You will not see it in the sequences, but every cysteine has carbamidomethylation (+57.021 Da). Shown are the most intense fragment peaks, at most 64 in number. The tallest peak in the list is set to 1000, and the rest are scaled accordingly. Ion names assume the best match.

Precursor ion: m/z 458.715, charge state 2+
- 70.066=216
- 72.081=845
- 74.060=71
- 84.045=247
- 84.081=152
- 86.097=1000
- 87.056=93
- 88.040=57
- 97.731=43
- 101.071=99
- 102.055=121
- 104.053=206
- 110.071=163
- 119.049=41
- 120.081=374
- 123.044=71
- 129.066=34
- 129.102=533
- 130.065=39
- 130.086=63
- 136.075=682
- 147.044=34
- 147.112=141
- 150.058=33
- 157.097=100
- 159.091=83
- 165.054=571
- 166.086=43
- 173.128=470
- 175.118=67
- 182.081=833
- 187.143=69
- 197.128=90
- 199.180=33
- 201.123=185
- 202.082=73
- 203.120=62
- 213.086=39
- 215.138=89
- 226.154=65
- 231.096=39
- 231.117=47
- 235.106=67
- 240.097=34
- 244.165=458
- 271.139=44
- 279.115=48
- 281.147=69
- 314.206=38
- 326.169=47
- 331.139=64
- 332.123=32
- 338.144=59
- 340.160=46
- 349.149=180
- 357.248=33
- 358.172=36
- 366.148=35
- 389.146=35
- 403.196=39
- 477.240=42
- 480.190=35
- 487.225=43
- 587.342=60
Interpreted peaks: y1 +Y 182.081, y2 +V 281.147, b2 +GV 157.097, b3 +N 271.139, b4 +S 358.172, b4-H2O 340.160, b5-H2O 487.225, a2 129.102, NSF-H2O internal 331.139, NSF internal 349.149, SFM internal 366.148, NSFM internal 480.190, imm(V) 72.081, imm(N) 87.056, imm(M) 104.053, imm(F) 120.081, imm(Y) 136.075
Peptide: GVNSFMVY
Reliability: weak, 55%
Close rivals: another sequence or form (weak, 45%)
Observed mass: 915.415 Da

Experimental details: The sample is from Mus musculus. Experimental condition: material: whole brain; genotype: wild type (Grb2 fl/fl control). Digestion was done with trypsin. Acquisition: HCD on Q Exactive Plus.